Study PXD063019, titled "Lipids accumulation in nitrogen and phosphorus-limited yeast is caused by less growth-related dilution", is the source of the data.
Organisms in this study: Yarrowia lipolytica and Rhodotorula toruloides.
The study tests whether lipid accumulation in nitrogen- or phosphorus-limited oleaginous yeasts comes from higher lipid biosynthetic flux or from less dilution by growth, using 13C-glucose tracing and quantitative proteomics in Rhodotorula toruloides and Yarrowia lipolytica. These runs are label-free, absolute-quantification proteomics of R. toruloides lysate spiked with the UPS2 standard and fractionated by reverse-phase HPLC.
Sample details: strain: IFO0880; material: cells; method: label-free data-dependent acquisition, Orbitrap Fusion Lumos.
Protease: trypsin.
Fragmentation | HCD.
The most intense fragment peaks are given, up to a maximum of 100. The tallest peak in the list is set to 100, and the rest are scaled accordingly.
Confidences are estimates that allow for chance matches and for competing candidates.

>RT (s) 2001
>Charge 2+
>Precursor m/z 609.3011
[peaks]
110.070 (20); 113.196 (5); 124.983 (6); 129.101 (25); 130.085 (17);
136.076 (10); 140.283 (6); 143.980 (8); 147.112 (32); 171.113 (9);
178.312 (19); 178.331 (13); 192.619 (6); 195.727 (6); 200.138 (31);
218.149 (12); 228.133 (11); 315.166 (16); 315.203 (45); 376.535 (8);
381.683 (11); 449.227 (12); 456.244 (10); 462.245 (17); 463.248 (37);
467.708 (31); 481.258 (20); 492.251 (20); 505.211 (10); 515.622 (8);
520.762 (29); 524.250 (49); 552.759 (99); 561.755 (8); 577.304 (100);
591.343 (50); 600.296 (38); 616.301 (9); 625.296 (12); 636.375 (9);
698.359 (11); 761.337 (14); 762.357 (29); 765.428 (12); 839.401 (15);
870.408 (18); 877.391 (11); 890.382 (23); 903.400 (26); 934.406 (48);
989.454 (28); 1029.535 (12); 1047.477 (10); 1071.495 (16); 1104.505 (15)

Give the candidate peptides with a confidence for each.
LGLGDHM[Oxidation]YPAK
Confidence: near certain, 99%

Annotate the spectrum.
110.070 = immonium H; 129.101 = y1-H2O; 130.085 = y1-NH3; 136.076 = immonium Y; 147.112 = y1; 171.113 = b2; 200.138 = y2-H2O; 218.149 = y2; 228.133 = int. GLG; 315.203 = y3; 381.683 = y6++; 456.244 = b5; 467.708 = y8++; 492.251 = y9-CH4SO++; 520.762 = y10-CH4SO++; 524.250 = y9++; 552.759 = y10++; 577.304 = parent-CH4SO++; 600.296 = parent-H2O++; 625.296 = y5; 698.359 = y6-CH4SO; 762.357 = y6; 839.401 = b8-CH4SO; 870.408 = y8-CH4SO; 877.391 = y7; 903.400 = b8; 934.406 = y8; 1047.477 = y9; 1071.495 = b10; 1104.505 = y10

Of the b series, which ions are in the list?
b2, b5, b8 and b10.

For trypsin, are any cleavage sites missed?
Missed cleavages: none.

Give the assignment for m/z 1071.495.
The peak at m/z 1071.495 is b10: the first 10 residues (LGLGDHMYPA), charge 1+.

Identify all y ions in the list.
y1, y2, y3, y5, y6, y7, y8, y9 and y10.